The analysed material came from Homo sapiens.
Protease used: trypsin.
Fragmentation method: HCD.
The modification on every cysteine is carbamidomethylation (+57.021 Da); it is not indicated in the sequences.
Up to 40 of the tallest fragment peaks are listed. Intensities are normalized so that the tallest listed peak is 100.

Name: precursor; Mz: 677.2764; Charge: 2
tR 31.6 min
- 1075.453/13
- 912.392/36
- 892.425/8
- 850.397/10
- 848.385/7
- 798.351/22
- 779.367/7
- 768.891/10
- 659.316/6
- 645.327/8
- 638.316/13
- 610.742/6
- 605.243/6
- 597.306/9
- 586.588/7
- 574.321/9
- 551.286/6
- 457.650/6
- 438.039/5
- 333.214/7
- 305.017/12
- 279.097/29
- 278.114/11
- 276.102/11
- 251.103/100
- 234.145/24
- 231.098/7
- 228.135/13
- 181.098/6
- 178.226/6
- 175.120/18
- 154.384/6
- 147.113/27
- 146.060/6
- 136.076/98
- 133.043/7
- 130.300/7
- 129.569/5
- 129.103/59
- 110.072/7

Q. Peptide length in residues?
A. Residue count: 11.

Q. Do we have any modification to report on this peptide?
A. Modified: yes (oxidation on M8).

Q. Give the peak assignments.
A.
147.11: y1
234.15: y2
333.21: y3
551.29: y5
638.32: y6
798.35: y7
912.39: y8
1075.45: y9
279.10: b2
129.10: y1-H2O
574.32: y6-CH4SO
251.10: a2
278.11: internal-YN
133.04: Imm-C(cam)
136.08: Imm-Y

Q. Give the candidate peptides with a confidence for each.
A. DYYNCSAM[+15.9949]VSK
P(correct): 0.99

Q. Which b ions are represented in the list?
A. b2.

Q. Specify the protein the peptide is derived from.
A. Cullin-9 (CUL9, Q8IWT3), residues 2275 to 2285.